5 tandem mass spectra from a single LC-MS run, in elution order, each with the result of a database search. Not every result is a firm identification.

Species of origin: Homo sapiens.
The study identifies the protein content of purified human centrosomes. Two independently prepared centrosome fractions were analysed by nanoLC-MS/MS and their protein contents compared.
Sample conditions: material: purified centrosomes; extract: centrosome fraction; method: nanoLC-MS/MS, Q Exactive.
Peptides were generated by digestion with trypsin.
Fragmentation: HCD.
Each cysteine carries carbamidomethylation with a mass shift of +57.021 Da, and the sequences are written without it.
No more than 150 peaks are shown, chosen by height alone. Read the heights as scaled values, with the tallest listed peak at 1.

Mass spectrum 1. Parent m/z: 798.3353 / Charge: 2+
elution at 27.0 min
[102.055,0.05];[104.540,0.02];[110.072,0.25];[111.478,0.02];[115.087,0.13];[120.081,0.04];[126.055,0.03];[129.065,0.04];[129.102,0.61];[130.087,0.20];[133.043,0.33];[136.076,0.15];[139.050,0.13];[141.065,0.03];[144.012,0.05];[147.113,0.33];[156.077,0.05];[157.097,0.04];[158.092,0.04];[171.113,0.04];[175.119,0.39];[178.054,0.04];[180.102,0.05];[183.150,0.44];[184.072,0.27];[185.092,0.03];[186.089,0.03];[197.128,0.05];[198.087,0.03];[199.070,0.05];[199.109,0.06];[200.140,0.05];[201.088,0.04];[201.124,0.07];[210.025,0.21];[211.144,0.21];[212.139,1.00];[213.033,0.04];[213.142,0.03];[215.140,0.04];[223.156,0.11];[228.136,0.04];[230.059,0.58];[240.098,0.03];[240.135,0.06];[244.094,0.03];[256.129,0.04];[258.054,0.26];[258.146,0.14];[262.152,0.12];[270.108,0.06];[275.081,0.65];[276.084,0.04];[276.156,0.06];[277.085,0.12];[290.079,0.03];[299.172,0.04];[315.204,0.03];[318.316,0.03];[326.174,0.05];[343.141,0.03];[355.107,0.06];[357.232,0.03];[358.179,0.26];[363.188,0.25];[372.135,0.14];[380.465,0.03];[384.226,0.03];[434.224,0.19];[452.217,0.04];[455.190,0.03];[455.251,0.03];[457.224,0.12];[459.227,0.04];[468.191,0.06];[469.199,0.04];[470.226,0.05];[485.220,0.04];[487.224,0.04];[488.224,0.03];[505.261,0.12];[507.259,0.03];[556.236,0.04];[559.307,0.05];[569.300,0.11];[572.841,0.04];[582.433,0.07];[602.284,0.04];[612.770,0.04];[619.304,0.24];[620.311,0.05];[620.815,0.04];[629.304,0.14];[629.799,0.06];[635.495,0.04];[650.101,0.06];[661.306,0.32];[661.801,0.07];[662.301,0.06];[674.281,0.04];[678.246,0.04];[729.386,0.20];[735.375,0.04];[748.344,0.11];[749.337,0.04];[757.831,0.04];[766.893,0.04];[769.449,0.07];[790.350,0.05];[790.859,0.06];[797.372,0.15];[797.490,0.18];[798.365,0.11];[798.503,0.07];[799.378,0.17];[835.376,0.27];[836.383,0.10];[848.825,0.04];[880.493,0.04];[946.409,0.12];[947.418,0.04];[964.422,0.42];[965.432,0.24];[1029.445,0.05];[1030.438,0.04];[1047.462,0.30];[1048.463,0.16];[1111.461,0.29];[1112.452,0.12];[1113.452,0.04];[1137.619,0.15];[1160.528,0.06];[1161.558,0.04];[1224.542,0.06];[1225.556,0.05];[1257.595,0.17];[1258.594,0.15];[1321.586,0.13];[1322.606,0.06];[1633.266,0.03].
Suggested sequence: CNPLM(ox)ESENAASEK (99%)
Modified residues: oxidation on M5
Formula: C62H102N18O27S2
Mass error: -2.7 ppm
Bonds covered: 12 of 13
Matched peaks:
immonium E 102.055
y1-H2O 129.102
y1-NH3 130.087
a1 133.043
y1 147.113
b2-NH3 258.054
y2-H2O 258.146
b2 275.081
b2 M+1 276.084
y2 276.156
b3-NH3 355.107
internal PLM(ox) 358.179
y3 363.188
b3 372.135
y4 434.224
a4 457.224
b4-NH3 468.191
b4-NH3 M+1 469.199
b4 485.220
internal PLM(ox)E 487.224
y5 505.261
y10 2+ 556.236
y6-NH3 602.284
y11 2+ 612.770
y6 619.304
y6 M+1 620.311
y12-CH4SO 2+ 629.304
y12 2+ 661.306
y7 748.344
y8 835.376
y8 M+1 836.383
y9-H2O 946.409
y9-H2O M+1 947.418
y9 964.422
y9 M+1 965.432
y10-CH4SO 1047.462
y10-CH4SO M+1 1048.463
y10 1111.461
y11 1224.542
y11 M+1 1225.556
y12-CH4SO 1257.595
y12-CH4SO M+1 1258.594
y12 1321.586

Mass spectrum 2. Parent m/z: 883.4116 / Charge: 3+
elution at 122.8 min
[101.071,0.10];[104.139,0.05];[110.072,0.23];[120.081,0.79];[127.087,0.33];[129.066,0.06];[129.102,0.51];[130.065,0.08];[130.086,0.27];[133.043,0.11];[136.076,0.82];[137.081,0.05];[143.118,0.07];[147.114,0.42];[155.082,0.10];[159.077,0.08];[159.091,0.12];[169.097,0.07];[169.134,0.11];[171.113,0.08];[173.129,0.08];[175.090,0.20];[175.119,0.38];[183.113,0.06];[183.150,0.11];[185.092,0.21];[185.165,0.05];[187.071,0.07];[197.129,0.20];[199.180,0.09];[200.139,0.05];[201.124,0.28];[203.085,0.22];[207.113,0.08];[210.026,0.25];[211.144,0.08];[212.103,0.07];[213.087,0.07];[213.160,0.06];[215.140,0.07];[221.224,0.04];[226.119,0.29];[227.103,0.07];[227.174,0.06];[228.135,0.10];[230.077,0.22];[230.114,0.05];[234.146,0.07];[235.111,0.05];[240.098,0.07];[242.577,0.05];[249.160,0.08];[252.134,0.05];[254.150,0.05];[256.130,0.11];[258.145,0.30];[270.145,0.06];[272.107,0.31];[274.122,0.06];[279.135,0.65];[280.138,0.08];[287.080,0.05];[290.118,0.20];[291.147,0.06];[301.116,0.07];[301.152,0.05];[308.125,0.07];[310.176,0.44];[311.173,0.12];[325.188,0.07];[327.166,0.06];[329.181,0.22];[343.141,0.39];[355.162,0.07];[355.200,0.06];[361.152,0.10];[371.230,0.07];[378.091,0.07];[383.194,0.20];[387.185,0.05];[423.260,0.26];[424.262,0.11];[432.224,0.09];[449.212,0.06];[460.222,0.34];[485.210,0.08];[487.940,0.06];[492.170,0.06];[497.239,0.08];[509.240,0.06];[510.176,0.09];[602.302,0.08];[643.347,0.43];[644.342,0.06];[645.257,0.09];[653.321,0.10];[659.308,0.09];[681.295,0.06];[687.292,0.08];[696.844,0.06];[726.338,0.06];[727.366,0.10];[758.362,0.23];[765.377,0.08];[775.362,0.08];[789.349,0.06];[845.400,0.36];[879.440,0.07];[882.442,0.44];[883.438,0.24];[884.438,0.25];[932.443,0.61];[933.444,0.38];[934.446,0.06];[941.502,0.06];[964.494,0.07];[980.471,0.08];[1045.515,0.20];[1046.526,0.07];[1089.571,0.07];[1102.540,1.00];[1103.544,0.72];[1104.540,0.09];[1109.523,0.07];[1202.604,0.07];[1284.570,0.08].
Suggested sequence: AMSAVLCCGPVADNVGLSSDGYLYK as its M+1 isotope (90%)
Modified residues: only the fixed ones
Formula: C113H179N29O38S3
Bonds covered: 13 of 24
Matched peaks:
y1-H2O 129.102
y1-NH3 130.086
immonium C(cam) 133.043
immonium Y 136.076
immonium Y M+1 137.081
y1 147.114
a2 175.090
b2 203.085
internal GPV 254.150
internal SAV 258.145
b3-H2O 272.107
b3 290.118
internal ADN 301.116
y2 310.176
internal GPVA 325.188
b4-H2O 343.141
b4 361.152
internal SAVL 371.230
internal CCG 378.091
internal PVAD 383.194
y3 423.260
y3 M+1 424.262
a5 432.224
b5 460.222
internal GYLY 497.239
y5 643.347
y6 758.362
y7 845.400
y8 932.443
y8 M+1 933.444
y8 M+2 934.446
y9 1045.515
y9 M+1 1046.526
y10 1102.540
y10 M+1 1103.544
y10 M+2 1104.540

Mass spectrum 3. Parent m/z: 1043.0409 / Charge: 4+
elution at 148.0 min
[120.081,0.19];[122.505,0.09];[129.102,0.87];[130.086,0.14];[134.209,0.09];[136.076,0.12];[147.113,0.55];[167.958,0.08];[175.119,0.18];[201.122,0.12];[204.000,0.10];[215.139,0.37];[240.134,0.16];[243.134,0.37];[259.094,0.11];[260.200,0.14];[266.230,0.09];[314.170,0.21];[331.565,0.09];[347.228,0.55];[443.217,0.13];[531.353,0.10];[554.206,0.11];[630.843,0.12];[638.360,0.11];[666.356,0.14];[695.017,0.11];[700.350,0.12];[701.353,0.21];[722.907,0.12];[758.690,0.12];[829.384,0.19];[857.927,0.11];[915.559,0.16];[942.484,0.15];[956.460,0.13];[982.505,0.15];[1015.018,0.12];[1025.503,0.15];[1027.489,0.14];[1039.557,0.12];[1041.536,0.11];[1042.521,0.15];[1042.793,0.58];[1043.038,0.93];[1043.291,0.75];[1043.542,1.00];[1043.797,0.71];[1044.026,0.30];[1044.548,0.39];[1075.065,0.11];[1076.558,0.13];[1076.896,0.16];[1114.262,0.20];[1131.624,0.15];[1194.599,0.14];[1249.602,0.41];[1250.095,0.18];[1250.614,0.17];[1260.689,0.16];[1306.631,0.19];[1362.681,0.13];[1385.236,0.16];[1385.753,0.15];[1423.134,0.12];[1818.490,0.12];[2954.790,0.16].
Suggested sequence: LEAEKEELSEEIAALQQERDEGLLLAESEKQQALSLK as its M+1 isotope (30%) / LEAEKEELSEEIAALQ(deam)QERDEGLLLAESEKQQALSLK (30%) / LEAEKEELSEEIAALQQ(deam)ERDEGLLLAESEKQQALSLK (30%)
Matched peaks for the first candidate:
y1-H2O 129.102
y1-NH3 130.086
y1 147.113
internal LS 201.122
a2 215.139
b2 243.134
internal EE 259.094
y2 260.200
b3 314.170
y3 347.228
b4 443.217
y5 531.353
y11 2+ 630.843
y12 2+ 666.356
b6 700.350
b6 M+1 701.353
y13 2+ 722.907
b7 829.384
y8 915.559
b8 942.484
parent 4+ 1042.793
parent 4+ M+1 1043.038
parent 4+ M+2 1043.291
parent 4+ M+3 1043.542
y10 1131.624
b22 2+ 1249.602
b22 2+ M+1 1250.095
y11 1260.689
b24 2+ 1362.681

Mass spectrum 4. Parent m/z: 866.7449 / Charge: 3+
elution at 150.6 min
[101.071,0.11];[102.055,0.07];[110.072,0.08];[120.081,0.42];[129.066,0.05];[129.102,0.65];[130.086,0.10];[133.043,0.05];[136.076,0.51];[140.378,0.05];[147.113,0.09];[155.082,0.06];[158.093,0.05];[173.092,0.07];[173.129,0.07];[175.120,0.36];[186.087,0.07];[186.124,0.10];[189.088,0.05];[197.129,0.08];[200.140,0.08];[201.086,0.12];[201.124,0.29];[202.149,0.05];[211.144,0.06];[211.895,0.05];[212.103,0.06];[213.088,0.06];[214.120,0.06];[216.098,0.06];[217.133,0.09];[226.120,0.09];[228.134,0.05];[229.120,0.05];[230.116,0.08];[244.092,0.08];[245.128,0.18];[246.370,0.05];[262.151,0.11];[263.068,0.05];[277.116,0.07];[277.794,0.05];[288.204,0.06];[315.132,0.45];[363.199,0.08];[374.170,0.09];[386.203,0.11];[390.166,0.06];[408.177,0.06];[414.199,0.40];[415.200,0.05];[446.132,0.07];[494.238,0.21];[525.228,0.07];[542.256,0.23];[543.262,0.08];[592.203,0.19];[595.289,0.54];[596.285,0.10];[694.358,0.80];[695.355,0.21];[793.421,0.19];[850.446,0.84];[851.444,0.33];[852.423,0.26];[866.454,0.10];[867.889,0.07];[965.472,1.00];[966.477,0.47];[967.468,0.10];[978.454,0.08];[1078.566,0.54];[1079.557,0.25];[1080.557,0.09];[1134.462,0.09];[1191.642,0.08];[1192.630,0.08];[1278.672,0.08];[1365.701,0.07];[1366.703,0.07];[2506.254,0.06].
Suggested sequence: AENVQSCDTQVSSLLDGVVTMTSR as its M+1 isotope (90%)
Modified residues: only the fixed ones
Formula: C104H177N31O42S2
Bonds covered: 17 of 23
Matched peaks:
immonium Q 101.071
immonium E 102.055
immonium C(cam) 133.043
y1-NH3 158.093
a2 173.092
internal SL-CO 173.129
y1 175.120
internal NV-CO 186.124
internal TS 189.088
internal VQ-CO 200.140
b2 201.086
internal SL 201.124
internal TQ-H2O 212.103
internal NV 214.120
internal QS 216.098
internal VQ 228.134
internal LD 229.120
internal TQ 230.116
internal EN 244.092
y2-NH3 245.128
y2 262.151
b3 315.132
y3 363.199
a4 386.203
b4 414.199
b4 M+1 415.200
y4 494.238
b5-NH3 525.228
b5 542.256
b5 M+1 543.262
y5 595.289
y6 694.358
y6 M+1 695.355
y7 793.421
y8 850.446
y8 M+1 851.444
y9 965.472
y9 M+1 966.477
y10 1078.566
y11 1191.642
y12 1278.672
y13 1365.701
y13 M+1 1366.703

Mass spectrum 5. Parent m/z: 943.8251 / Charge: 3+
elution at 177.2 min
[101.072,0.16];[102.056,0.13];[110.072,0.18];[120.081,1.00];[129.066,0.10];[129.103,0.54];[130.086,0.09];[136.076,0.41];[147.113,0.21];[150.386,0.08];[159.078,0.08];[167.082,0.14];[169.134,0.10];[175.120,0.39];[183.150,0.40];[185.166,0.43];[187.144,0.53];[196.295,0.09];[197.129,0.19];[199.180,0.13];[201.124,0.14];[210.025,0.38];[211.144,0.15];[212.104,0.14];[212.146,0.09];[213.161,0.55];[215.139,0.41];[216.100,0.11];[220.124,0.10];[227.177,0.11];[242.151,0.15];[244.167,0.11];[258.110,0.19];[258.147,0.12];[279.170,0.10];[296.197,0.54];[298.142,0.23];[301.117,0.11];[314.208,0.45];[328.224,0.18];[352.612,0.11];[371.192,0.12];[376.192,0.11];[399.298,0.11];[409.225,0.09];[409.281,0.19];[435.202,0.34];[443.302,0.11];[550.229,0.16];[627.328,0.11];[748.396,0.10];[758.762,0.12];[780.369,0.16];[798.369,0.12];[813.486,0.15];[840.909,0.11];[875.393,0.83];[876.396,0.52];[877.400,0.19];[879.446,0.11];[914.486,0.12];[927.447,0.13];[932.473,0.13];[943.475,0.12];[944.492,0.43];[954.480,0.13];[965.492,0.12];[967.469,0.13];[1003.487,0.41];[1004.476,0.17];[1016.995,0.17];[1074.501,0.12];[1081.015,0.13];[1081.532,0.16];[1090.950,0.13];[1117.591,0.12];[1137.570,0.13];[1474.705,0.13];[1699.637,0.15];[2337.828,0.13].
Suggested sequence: LVTLLQEVDTIEQETIKPLDDCQK as its M+1 isotope (90%)
Modified residues: only the fixed ones
Formula: C122H206N30O44S
Bonds covered: 8 of 23
Matched peaks:
immonium Q 101.072
immonium E 102.056
y1-H2O 129.103
y1-NH3 130.086
y1 147.113
a2 185.166
b2 213.161
y2-NH3 258.147
b3-H2O 296.197
b3 314.208
internal TLL 328.224
internal LQE 371.192
b4-H2O 409.281
y3 435.202
y4 550.229
y7 875.393
y7 M+1 876.396
y7 M+2 877.400
y8 1003.487
y18 2+ 1081.015